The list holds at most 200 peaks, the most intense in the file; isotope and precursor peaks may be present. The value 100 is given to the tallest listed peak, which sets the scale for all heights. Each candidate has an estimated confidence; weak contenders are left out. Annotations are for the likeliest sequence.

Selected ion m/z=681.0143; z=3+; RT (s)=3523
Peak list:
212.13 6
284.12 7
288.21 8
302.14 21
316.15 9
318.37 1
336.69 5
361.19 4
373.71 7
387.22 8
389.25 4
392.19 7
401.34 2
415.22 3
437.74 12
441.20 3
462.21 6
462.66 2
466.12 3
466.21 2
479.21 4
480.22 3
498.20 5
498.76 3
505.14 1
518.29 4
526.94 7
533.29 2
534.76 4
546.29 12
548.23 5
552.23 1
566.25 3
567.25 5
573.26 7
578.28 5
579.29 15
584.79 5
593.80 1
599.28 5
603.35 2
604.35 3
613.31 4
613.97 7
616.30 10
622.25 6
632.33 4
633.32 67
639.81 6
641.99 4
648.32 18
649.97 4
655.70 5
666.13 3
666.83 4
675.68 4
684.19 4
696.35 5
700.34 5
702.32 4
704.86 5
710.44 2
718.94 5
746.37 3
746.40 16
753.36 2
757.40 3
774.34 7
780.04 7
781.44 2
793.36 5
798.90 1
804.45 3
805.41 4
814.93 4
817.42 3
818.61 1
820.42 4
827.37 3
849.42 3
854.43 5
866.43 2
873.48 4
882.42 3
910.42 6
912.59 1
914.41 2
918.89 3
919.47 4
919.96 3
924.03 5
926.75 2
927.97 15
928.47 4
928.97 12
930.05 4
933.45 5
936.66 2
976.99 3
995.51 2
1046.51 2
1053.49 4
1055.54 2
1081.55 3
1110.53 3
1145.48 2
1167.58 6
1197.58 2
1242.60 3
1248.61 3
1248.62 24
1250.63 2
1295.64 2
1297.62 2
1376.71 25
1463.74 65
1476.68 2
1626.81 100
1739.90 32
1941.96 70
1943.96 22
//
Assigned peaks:
ion	m/z
b3-H2O	284.12
y2	288.21
b3	302.14
y6++	373.71
a4	387.22
internal DLY	392.19
b4	415.22
y7++	437.74
internal SDLY	479.21
y4	546.29
b5	578.28
y5-NH3	616.30
y5	633.32
b11-NH3++	639.81
b11++	648.32
b12-NH3++	696.35
b12++	704.86
y6	746.40
y13-NH3++	805.41
y15++	927.97
y15++ isotope	928.47
b10	1167.58
y10	1248.62
b11	1295.64
y11	1376.71
y12	1463.74
y13	1626.81
y14	1739.90
y16	1941.96
Suggested sequence: VSDLYSKPYNQISEQ(deam)LR
Chance of being right: 98%
Other candidates: none close
Calculated monoisotopic mass: 2040.0164 Da
Error: +2.3 ppm
Share of listed intensity explained: 61%

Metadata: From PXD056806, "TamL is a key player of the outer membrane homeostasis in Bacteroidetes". Sampled organism(s): Flavobacterium johnsoniae. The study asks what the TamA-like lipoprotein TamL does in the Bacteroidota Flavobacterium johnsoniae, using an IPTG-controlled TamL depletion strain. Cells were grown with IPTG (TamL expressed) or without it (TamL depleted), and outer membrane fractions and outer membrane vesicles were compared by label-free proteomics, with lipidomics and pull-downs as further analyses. Sample conditions: medium: CYE medium. For digestion, trypsin was used. Tandem mass spectra were obtained on timsTOF Pro.